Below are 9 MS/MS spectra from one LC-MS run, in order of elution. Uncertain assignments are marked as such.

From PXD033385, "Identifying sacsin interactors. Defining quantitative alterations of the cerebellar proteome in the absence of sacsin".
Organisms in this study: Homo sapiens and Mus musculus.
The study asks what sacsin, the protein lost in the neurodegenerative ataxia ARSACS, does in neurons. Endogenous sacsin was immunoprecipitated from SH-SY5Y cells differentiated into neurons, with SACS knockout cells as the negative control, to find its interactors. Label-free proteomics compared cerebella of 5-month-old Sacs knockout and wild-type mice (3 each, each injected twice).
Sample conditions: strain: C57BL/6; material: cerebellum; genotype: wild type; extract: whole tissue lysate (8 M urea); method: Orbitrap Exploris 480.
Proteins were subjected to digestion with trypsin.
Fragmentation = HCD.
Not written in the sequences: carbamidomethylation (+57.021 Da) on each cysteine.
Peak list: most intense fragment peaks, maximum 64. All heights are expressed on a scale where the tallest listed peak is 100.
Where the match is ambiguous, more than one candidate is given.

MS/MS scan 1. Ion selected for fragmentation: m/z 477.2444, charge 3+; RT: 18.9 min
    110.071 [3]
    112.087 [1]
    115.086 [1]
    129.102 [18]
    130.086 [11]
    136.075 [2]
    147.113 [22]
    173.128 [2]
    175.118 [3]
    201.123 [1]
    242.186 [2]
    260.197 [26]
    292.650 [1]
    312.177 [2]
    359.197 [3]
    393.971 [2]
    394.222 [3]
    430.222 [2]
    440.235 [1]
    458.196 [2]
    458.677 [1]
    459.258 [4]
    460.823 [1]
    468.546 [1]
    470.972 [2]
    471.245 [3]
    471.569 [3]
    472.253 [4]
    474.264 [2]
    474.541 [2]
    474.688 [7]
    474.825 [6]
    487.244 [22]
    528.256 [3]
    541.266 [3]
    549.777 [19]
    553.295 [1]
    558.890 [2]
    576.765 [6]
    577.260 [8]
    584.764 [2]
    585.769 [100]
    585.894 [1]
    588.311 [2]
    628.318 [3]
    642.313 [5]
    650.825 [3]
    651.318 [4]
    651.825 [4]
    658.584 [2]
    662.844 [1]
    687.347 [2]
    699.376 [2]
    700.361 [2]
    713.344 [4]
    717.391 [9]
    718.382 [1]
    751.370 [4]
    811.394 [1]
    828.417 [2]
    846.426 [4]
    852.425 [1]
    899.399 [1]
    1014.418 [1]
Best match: unassigned

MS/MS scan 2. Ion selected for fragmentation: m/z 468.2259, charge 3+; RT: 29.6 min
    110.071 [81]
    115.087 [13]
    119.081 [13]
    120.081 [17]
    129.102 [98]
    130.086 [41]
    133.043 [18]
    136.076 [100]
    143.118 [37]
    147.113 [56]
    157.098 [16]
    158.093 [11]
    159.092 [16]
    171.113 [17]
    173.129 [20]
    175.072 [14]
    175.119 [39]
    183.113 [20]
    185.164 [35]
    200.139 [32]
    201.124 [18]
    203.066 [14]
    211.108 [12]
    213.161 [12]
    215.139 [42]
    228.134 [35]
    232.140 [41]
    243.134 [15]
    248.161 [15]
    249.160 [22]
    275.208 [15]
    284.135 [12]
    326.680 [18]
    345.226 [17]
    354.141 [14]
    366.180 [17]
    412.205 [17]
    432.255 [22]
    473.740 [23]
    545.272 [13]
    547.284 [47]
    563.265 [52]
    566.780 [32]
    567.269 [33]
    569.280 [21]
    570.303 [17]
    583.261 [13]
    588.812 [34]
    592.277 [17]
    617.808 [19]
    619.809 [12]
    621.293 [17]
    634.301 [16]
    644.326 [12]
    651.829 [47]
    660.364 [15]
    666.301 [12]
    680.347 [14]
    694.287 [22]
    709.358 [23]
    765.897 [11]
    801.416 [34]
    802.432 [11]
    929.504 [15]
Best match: no reliable match

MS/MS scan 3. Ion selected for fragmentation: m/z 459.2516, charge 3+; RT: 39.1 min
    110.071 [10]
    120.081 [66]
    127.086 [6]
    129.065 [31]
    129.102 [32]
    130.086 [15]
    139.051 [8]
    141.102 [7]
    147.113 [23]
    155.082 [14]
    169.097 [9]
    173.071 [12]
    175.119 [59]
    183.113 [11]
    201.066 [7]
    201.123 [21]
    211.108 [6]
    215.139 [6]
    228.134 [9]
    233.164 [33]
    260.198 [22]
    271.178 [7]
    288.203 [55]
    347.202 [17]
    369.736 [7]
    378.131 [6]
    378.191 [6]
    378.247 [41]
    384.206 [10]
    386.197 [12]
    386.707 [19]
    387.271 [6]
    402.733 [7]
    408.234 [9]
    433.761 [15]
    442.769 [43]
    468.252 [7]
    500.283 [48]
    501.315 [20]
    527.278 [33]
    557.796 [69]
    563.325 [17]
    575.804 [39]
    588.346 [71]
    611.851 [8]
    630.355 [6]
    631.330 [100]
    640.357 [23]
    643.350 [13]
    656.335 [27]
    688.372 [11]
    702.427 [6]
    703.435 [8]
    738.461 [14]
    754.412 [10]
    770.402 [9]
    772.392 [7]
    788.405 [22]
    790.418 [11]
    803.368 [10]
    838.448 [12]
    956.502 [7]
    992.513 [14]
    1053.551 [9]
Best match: unidentified

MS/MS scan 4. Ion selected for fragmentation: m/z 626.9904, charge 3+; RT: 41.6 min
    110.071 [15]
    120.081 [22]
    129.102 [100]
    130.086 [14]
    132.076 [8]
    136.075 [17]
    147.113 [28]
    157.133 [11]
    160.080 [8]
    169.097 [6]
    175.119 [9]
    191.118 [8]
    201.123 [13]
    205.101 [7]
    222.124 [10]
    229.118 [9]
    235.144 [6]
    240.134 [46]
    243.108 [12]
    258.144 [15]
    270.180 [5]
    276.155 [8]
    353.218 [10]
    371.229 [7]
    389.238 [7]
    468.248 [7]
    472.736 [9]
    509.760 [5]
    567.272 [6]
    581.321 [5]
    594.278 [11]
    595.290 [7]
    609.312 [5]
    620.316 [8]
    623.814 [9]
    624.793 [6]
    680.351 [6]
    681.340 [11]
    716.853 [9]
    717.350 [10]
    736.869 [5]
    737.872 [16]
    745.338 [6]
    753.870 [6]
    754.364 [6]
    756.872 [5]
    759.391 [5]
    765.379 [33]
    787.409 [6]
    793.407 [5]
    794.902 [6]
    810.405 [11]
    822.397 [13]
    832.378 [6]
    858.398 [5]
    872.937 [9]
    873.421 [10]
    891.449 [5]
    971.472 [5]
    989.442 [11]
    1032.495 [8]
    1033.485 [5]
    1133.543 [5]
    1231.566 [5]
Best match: not identified

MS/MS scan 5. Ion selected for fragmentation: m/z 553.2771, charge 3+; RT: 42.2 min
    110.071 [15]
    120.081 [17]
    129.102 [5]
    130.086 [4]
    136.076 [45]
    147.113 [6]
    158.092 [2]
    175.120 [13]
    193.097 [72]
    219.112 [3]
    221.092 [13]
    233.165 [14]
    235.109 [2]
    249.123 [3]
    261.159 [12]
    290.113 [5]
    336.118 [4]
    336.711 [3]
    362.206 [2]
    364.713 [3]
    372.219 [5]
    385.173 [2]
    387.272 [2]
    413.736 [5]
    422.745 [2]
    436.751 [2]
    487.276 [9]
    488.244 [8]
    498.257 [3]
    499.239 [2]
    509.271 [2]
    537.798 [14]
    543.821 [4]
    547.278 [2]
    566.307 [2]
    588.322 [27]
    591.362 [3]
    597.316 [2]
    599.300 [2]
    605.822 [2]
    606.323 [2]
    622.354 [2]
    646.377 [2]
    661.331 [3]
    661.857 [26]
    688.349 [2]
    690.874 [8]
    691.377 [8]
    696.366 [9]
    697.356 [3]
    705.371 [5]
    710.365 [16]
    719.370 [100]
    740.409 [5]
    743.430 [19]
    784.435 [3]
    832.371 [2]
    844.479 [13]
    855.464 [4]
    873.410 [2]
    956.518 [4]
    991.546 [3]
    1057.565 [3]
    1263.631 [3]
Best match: none found
Some peaks fit a peptide that may have been co-isolated: IFTPSAEIVK/2 at m/z 552.82, with y1 147.11, b2 261.16, b3 362.21, y6 646.38, y7 743.43, y8 844.48, y9 991.55

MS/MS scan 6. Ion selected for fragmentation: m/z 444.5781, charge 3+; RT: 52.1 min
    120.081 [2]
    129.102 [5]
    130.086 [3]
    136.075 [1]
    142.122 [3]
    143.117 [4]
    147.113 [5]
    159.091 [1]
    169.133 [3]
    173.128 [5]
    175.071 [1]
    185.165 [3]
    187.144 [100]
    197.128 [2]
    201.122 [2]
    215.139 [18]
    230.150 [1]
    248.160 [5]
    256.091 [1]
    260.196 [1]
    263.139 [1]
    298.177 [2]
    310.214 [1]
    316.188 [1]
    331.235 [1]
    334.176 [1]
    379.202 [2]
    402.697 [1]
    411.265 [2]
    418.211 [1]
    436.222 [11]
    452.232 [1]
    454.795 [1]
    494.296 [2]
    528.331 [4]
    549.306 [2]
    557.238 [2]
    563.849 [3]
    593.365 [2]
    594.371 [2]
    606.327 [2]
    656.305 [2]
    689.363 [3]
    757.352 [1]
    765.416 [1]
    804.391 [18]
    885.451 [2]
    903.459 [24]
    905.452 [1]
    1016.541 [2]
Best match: no confident match

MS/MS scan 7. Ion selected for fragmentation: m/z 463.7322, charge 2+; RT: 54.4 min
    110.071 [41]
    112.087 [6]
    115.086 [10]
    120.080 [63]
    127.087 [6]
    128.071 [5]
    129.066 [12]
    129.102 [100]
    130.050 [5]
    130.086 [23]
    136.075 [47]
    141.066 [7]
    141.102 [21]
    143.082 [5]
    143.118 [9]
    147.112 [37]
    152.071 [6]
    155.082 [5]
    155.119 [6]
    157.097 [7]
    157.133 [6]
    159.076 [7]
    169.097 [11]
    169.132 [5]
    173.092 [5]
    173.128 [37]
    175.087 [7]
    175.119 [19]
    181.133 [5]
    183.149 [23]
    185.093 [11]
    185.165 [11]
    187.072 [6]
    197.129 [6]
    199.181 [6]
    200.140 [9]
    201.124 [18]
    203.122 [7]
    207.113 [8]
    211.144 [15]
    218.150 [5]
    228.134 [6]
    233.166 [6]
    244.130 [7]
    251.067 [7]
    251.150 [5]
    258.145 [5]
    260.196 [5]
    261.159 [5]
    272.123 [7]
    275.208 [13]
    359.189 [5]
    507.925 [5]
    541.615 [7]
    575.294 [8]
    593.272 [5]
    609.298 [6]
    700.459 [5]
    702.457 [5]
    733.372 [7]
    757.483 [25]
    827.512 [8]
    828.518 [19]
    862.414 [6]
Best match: unassigned

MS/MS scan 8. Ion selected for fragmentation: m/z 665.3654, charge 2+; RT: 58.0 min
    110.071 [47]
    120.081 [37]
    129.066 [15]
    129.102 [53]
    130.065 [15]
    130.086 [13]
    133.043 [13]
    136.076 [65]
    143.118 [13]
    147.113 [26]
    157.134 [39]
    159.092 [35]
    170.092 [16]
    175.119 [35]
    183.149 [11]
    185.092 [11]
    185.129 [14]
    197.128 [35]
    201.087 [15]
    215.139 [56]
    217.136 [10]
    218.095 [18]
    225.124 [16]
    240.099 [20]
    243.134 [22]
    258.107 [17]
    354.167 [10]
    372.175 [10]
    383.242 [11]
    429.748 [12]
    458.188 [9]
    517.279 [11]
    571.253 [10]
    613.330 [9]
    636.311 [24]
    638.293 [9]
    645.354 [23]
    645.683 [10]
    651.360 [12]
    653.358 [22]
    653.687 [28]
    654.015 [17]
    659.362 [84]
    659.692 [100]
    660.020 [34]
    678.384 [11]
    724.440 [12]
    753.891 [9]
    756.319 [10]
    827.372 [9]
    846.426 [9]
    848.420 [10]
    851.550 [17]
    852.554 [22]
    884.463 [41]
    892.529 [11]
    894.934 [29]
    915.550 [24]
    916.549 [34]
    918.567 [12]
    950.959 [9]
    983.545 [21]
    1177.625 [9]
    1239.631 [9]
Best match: no reliable match

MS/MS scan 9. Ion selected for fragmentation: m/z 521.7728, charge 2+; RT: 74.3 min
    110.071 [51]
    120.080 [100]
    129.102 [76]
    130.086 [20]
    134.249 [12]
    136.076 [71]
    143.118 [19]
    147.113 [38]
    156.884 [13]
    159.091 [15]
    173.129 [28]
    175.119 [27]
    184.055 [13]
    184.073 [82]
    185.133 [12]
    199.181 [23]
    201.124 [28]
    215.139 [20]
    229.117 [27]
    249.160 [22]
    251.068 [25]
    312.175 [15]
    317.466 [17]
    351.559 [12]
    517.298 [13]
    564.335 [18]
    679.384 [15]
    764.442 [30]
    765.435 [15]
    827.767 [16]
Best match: no confident match